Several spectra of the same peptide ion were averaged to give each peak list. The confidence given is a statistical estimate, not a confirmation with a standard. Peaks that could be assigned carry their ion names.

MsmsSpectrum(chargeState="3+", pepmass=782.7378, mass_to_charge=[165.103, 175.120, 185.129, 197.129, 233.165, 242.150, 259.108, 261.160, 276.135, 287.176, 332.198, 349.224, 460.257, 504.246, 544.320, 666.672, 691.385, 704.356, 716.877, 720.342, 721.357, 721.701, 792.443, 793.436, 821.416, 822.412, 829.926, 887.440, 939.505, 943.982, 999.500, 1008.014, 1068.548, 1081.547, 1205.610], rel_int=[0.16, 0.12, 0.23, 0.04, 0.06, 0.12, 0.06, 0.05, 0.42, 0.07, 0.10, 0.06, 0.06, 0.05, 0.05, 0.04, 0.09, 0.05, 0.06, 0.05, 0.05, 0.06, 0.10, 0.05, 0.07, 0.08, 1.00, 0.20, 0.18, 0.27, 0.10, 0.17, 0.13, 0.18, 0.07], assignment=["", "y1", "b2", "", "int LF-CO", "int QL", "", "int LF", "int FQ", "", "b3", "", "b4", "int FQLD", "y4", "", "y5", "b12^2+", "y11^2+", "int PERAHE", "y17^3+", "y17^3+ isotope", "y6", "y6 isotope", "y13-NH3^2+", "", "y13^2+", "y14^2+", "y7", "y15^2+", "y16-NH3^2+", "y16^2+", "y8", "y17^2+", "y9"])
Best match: ALFQLDPERAHEFTFQQLR - confident, 99%
Elemental formula: C107H160N30O30 | Monoisotopic mass: 2345.1917 Da | Source protein: Dihydroorotate dehydrogenase (quinone) (pyrD, P0A7E1) | Protein's organism: Escherichia coli | Residues whose order the peaks leave open: A1-L2, P7-E8, R9-A10, Q16-L18

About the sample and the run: The sample is from Escherichia coli. Dissociation method: HCD.